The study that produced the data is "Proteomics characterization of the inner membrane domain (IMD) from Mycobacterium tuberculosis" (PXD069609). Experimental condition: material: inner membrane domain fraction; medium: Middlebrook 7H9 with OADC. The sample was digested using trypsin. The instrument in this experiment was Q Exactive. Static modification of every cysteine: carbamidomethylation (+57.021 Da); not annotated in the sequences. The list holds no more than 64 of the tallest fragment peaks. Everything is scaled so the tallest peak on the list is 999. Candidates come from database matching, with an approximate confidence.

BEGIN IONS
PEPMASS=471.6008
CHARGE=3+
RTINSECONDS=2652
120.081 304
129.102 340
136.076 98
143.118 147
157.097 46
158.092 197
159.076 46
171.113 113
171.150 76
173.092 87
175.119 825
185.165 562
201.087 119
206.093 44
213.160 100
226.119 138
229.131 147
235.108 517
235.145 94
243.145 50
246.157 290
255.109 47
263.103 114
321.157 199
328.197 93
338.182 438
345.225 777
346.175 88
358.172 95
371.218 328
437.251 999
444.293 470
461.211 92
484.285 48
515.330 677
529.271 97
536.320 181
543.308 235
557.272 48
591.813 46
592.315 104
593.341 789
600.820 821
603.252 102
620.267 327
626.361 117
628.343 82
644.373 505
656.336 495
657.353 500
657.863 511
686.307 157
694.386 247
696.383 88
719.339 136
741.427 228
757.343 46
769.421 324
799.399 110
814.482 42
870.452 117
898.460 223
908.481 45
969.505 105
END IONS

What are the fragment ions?
y1 175.119, y2 246.157, y3 345.225, y4 444.293, y5 515.330, y6 644.373, y8 814.482, y10++ 543.308, y11++ 600.820, b2 213.160, b4 484.285, b6 656.336, b7 769.421, b8 898.460, b9 969.505, y1-NH3 158.092, y2-NH3 229.131, y6-H2O 626.361, y11-H2O++ 591.813, a2 185.165, a6 628.343, a7 741.427, int. GI-CO 143.118, int. GI 171.113, int. EA-CO 173.092, int. EA 201.087

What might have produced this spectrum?
VIDRDGIEAVVAR (0.99)

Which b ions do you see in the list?
b2, b4, b6, b7, b8 and b9.

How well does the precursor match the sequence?
The expected m/z is 471.6001, making the error +1.6 ppm.

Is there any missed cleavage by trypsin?
Yes; the enzyme missed 1, after R4.

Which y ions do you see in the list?
y1, y2, y3, y4, y5, y6, y8, y10 and y11.